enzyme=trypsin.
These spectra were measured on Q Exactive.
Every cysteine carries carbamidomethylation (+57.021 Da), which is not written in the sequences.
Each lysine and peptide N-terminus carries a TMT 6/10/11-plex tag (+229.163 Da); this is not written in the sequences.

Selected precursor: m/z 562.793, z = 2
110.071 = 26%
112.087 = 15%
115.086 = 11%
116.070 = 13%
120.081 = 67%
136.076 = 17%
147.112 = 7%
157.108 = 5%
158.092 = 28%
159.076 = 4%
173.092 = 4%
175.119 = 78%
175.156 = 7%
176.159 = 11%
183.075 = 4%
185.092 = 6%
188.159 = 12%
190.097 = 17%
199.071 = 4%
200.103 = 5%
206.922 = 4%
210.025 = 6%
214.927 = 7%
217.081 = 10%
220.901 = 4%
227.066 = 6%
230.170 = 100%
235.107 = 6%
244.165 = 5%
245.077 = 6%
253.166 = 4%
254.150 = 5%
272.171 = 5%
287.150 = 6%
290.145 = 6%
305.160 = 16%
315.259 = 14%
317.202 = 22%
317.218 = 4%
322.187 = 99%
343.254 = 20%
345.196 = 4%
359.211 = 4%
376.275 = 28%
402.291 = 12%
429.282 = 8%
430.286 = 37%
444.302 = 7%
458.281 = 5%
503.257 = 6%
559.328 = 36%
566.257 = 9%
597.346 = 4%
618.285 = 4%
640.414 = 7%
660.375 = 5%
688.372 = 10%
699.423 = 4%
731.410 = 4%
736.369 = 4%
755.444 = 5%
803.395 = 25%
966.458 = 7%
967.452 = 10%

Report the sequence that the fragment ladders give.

Precursor at m/z 562.793 and 2+, hence neutral mass 1123.571 Da.

y ladder as read from the C-terminus, with water plus a proton (19.018) as the base:
y1 175.119: +156.101 = R
y2 322.187: +147.068 = F
y4 566.257: +244.070 = tentatively D + E, or M(+15.99) + P, order unknown
The gap from the last y ion to the whole peptide (MH+) is 558.32, which corresponds to a stretch of undetermined residues

b fragments, read from the N-terminus, starting with one proton (1.007):
b1 343.254: +342.247 = L/I with the terminal +229.16
b2 444.302: +101.048 = T
b3 559.328: +115.026 = tentatively D
b4 688.372: +129.044 = E
b5 803.395: +115.023 = D
Remaining mass between the last b ion and MH+ - H2O: 303.17 = tentatively F + R, order unknown

Partial sequence: LT<gap 115.026>EDFR. I and L are not distinguished.

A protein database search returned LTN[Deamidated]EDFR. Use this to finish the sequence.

The gap of 115.026 is N[Deamidated], calculated 115.027.
The peptide's calculated mass is 1123.571 Da.

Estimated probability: 99%
Fragment annotation: y1 (175.119) | y2 (322.187) | y4 (566.257) | b1 (343.254) | b2 (444.302) | b3 (559.328) | b4 (688.372) | b5 (803.395) | y1-H2O (157.108) | y1-NH3 (158.092) | y2-NH3 (305.160) | a1 (315.259) | a4 (660.375) | int(TN[Deamidated]-H2O) (199.071) | int(TN[Deamidated]) (217.081) | int(N[Deamidated]E-H2O) (227.066) | int(N[Deamidated]E) (245.077) | immonium R-NH3 (112.087) | immonium F (120.081) | whole tag (230.170)